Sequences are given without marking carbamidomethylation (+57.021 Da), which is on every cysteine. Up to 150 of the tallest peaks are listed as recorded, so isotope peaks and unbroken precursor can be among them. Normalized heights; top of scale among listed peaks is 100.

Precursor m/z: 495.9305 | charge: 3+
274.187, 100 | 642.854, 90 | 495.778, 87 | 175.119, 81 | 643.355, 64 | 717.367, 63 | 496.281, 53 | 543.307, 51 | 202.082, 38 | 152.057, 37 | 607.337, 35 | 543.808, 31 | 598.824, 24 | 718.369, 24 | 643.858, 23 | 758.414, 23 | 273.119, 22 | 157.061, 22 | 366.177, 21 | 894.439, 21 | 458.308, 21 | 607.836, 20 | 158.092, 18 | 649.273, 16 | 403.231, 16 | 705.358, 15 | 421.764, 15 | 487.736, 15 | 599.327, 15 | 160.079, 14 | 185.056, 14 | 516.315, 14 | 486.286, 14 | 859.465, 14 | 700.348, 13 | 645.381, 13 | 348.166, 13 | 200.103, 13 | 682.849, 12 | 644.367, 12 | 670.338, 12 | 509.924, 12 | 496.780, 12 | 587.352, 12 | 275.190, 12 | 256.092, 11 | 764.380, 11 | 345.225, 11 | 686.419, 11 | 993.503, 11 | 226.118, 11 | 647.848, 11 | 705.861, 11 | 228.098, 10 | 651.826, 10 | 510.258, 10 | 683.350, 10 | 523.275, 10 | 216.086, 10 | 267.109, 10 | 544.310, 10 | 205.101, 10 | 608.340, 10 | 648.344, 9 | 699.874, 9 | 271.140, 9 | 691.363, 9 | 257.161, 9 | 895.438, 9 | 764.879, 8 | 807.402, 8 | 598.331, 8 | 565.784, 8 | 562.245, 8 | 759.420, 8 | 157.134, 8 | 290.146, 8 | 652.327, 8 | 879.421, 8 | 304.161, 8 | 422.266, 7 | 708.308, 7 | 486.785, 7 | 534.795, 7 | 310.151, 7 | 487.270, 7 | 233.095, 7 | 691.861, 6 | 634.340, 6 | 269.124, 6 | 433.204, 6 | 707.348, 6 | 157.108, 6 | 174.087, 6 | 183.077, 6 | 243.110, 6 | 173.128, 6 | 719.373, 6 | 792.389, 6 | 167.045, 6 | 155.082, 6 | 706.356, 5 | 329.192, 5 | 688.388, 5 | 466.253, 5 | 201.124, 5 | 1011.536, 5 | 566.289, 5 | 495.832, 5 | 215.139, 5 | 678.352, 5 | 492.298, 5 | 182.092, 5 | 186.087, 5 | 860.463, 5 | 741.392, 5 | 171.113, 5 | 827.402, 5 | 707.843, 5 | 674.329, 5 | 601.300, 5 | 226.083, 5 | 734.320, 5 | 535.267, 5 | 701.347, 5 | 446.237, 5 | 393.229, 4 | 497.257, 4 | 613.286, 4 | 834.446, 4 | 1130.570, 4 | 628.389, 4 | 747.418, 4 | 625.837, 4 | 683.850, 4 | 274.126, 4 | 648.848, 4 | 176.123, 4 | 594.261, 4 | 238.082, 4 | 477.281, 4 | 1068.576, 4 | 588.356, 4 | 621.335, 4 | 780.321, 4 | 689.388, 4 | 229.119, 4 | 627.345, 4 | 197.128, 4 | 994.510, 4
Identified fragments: 175.119: y(1) +R, 274.187: y(2) +V, 345.225: y(3) +A, 458.308: y(4) +I, 587.352: y(5) +E, 686.419: y(6) +V, 421.764: y(7)²⁺ +R, 486.286: y(8)²⁺ +E, 543.307: y(9)²⁺ +N, 607.337: y(10)²⁺ +Q, 642.854: y(11)²⁺ +A, 699.874: y(12)²⁺ +N, 202.082: b(2) +SN, 273.119: b(3) +A, 157.108: y(1)-H2O, 158.092: y(1)-NH3, 257.161: y(2)-NH3, 477.281: y(8)-H2O²⁺, 1068.576: y(9)-NH3, 534.795: y(9)-NH3²⁺, 598.331: y(10)-H2O²⁺, 598.824: y(10)-NH3²⁺, 634.340: y(11)-NH3²⁺, 691.363: y(12)-NH3²⁺, 185.056: b(2)-NH3, 256.092: b(3)-NH3, 174.087: a(2), 171.113: AV internal, 186.087: NA internal, 200.103: AQ internal, 201.124: VE-CO internal, 229.119: VE internal, 243.110: QN internal, 176.123: y(1)+i, 274.126: b(3)+i, 275.190: y(2)+i, 422.266: y(7)²⁺+i, 486.785: y(8)²⁺+i, 543.808: y(9)²⁺+i, 544.310: y(9)²⁺+2i, 588.356: y(5)+i, 599.327: y(10)-NH3²⁺+i, 607.836: y(10)²⁺+i, 608.340: y(10)²⁺+2i, 643.355: y(11)²⁺+i, 643.858: y(11)²⁺+2i, 691.861: y(12)-NH3²⁺+i
Shortlist:
* SNAQNERVEIAVR (prob. 99%)
Modifications: none
Elemental formula: C60H104N22O22
Calculated mass: 1484.7696 Da
Precursor error: +0.1 ppm
Matched intensity: 46%
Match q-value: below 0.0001
Organism: Ruegeria pomeroyi
Residues the ladder does not order: none
Probable second peptide in the scan: AAQALPQTAHVSHFGHGPR (4+), giving 271.140: b(3), 329.192: y(3), 466.253: y(4), 523.275: y(5), 670.338: y(6), 807.402: y(7), 894.439: y(8), 993.503: y(9)

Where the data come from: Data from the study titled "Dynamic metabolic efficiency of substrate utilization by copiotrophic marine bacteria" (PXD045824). Species in the dataset: Alteromonas macleodii and Ruegeria pomeroyi DSS-3. Sample conditions: strain: DSS-3; material: cells; medium: glucose + acetate. Protease: trypsin. Instrument of acquisition: Orbitrap Fusion.